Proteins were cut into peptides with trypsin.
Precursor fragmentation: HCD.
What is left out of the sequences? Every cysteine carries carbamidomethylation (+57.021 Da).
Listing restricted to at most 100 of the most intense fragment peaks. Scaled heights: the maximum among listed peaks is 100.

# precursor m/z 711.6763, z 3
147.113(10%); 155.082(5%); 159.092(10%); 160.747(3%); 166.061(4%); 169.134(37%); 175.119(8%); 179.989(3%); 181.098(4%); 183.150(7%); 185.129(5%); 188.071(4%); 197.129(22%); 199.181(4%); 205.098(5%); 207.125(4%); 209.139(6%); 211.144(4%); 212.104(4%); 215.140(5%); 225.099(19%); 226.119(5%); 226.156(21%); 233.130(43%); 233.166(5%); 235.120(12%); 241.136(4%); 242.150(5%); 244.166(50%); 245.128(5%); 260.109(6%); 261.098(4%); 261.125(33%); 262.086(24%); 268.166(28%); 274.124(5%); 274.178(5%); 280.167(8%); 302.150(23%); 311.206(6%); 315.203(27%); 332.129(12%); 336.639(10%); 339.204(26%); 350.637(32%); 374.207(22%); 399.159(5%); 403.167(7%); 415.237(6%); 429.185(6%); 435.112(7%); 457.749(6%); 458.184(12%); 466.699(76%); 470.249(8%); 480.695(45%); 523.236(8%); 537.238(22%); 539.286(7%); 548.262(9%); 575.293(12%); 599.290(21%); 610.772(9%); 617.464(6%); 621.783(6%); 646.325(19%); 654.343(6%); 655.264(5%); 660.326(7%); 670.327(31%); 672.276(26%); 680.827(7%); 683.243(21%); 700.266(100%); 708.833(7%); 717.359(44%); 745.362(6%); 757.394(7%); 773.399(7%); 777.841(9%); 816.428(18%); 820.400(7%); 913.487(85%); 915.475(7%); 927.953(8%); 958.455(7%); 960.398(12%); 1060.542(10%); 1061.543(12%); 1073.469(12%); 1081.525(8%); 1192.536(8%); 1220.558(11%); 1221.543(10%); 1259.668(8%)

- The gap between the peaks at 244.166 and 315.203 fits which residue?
  They sit 71.037 apart, and that matches alanine (A) (residue mass 71.037).

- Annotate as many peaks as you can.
  700.266 b5, 913.487 y9, 244.166 y2, 480.695 b7++, 717.359 y7, 350.637 b5++, 268.166 internal PVA, 315.203 y3, 339.204 internal PVAA, 672.276 a5, 374.207 internal PYL, 537.238 b8++, 599.290 internal PVAAME, 683.243 b5-NH3, 226.156 y2-H2O, 646.325 y6, 816.428 y8, 332.129 internal AME, 1073.469 b8, 575.293 y5, 147.113 y1, 610.772 b9++, 435.112 internal CCN, 403.167 internal AAME, 708.833 b11++, 415.237 internal FPVA, 274.124 internal AAM, 242.150 internal VAA, 399.159 b6++

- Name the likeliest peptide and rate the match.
  KCCNHPYLFPVAAMEAPK
ID confidence: 0.99
Close rivals: nothing close